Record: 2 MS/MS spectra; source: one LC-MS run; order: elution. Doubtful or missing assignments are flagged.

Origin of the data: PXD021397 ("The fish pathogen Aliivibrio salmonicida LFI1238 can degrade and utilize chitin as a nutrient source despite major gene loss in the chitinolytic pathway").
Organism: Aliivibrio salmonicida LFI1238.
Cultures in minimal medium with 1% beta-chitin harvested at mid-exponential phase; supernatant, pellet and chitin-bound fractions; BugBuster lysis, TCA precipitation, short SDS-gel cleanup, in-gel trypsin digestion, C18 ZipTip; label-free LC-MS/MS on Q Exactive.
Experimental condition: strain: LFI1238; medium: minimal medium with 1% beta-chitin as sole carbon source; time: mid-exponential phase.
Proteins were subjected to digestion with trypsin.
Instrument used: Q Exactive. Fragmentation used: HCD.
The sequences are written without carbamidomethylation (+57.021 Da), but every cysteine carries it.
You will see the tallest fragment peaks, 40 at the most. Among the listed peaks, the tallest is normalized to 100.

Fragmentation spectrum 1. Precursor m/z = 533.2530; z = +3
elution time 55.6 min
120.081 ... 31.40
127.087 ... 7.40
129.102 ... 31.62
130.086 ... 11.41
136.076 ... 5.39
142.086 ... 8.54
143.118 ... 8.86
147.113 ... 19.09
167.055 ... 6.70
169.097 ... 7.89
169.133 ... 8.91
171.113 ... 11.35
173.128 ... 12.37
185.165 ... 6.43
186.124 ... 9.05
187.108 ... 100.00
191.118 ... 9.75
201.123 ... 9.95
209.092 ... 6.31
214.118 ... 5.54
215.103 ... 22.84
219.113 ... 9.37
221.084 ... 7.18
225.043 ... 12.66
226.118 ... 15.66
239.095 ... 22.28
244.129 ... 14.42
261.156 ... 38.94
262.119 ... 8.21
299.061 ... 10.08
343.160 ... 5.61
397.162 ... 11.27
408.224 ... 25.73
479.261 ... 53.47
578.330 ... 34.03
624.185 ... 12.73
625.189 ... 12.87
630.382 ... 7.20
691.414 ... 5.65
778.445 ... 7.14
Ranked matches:
* [+42.0106]-CSQGVSMDIQFKR | long shot
* RGIDMFDCVMPTR | long shot
Different peptides fit this precursor.
Interpreted peaks for the first candidate:
578.330 y(4)
691.414 y(5) +I
120.081 imm F

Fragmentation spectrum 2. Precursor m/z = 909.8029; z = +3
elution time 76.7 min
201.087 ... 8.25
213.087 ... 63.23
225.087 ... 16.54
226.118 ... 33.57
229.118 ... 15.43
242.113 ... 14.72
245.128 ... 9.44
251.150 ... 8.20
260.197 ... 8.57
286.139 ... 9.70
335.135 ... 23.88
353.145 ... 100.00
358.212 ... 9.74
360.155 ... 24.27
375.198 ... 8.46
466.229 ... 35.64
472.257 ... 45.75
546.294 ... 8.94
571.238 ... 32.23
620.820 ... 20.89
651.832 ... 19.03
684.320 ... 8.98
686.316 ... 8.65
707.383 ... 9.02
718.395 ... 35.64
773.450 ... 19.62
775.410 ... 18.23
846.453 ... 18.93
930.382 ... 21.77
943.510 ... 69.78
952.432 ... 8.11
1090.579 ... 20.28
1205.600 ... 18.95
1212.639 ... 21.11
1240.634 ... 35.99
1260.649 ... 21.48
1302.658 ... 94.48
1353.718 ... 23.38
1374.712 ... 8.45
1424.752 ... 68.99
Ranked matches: none found